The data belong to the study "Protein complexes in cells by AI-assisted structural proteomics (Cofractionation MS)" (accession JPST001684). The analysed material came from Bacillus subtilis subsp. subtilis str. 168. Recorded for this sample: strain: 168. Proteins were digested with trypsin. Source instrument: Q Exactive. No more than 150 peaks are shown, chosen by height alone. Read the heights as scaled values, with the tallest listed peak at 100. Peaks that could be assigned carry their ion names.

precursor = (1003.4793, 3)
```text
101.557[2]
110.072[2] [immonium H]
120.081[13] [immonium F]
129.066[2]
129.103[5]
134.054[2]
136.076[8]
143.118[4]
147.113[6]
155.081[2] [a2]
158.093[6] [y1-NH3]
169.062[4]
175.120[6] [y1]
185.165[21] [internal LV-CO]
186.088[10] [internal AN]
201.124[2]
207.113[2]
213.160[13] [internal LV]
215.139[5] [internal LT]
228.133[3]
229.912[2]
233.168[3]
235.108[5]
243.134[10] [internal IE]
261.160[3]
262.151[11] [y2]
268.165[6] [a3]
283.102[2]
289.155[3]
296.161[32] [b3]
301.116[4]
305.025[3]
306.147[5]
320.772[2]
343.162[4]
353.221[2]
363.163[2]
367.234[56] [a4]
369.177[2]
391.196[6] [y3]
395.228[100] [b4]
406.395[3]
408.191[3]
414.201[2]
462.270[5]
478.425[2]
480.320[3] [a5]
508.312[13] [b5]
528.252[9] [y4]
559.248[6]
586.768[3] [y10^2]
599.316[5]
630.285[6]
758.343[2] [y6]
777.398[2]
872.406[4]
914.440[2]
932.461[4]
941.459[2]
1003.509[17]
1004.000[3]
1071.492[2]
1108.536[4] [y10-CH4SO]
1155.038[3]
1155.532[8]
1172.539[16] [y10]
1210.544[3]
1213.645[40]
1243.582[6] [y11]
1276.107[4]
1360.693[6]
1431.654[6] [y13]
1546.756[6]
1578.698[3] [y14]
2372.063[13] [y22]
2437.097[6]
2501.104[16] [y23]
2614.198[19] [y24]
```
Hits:
- [Gln->pyro-Glu]-QALVIEGSDVLANHFGMAPGM[Oxidation]LTEHESR [0.90]
Elemental formula: C129H202N36O43S2 | Matched intensity: 64% | Bond coverage: 13 of 27 | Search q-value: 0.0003 | Organism: Bacillus subtilis | Observed mass: 3007.416 Da | Residues the ladder does not order: Q1-L3, G7-H14, G16-M17, P19-L22, T23-E24